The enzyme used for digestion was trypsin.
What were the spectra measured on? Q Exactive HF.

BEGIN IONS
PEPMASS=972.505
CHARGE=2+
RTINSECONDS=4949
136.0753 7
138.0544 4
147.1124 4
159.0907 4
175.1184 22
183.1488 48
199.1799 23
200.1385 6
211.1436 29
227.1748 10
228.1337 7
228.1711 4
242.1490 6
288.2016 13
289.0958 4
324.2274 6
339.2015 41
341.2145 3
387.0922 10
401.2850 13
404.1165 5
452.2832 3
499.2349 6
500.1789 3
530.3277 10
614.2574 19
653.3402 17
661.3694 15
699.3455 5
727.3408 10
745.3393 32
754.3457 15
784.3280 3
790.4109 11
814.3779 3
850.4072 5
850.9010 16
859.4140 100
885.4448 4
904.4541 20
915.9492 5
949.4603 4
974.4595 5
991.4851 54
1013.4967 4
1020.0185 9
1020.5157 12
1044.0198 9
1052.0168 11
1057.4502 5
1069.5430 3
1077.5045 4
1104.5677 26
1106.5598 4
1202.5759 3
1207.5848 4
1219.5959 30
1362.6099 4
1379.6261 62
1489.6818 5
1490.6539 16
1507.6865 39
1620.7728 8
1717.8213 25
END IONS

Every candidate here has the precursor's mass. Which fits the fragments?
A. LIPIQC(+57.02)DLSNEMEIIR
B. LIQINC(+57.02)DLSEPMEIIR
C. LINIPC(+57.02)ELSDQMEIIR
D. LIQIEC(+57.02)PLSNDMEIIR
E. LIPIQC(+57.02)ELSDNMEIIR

Answer: A
b and y ions that find a matching peak: 19 for A, 9 for B, 13 for C, 9 for D and 15 for E.

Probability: 0.99
What each peak is:
y1	175.1184
int IP-CO	183.1488
a2	199.1799
int IP	211.1436
b2	227.1748
int IQ	242.1490
y2	288.2016
int QC(+57.02)	289.0958
b3	324.2274
int PIQ	339.2015
y3	401.2850
int IPIQ	452.2832
int PIQC(+57.02)	499.2349
y4	530.3277
int PIQC(+57.02)D	614.2574
y5	661.3694
int PIQC(+57.02)DL	727.3408
y12-H2O++	745.3393
y12++	754.3457
y6	790.4109
y14-H2O++	850.4072
y14-NH3++	850.9010
y14++	859.4140
y7	904.4541
y15++	915.9492
y8-NH3	974.4595
y8	991.4851
y9	1104.5677
y10-NH3	1202.5759
y10	1219.5959
y11-NH3	1362.6099
y11	1379.6261
y12-H2O	1489.6818
y12-NH3	1490.6539
y12	1507.6865
y13	1620.7728
y14	1717.8213